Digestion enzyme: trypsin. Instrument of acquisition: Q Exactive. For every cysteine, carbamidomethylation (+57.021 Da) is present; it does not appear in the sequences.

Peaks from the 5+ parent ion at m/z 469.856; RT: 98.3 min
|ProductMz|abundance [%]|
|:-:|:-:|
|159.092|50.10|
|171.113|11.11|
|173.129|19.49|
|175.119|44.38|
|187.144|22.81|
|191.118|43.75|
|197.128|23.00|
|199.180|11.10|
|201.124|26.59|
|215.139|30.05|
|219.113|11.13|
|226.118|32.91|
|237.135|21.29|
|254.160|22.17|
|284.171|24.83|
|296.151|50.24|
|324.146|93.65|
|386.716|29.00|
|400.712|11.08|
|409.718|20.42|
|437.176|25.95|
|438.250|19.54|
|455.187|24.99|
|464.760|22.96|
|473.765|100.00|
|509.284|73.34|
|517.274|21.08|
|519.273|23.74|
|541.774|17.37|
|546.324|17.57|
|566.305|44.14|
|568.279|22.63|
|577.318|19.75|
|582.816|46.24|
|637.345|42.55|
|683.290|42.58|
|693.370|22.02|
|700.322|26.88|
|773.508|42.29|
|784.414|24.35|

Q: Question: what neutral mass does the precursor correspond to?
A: It comes to 2344.244 Da, via (m/z − 1.00728) × 5.

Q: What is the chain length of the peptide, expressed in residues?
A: Residue count: 21.

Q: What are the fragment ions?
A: {"y_2": 284.171, "y_3++": 191.118, "y_4": 438.250, "y_5": 509.284, "y_7": 693.370, "y_9++": 473.765, "y_11++": 582.816, "b_2": 324.146, "b_3": 455.187, "b_4": 568.279, "b_5": 683.290, "b_9++": 541.774, "y_9-H2O++": 464.760, "b_3-H2O": 437.176, "a_2": 296.151, "int LT-CO": 187.144, "int LT-H2O": 197.128, "int LT": 215.139, "int FA": 219.113, "int AGP": 226.118, "int PR": 254.160, "int PRPSAG": 566.305, "immonium W": 159.092}

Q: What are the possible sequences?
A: HWMLDKLTGVFAPRPSAGPHK (high)

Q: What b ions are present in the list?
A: b2, b3, b4, b5 and b9.

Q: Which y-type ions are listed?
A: y2, y3, y4, y5, y7, y9 and y11.

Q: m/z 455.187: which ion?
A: The ion observed at m/z 455.187 is b_3. It represents the first 3 residues (HWM), charge 1+.

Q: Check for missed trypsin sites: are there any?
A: The enzyme failed to cut after K6, giving a count of 1.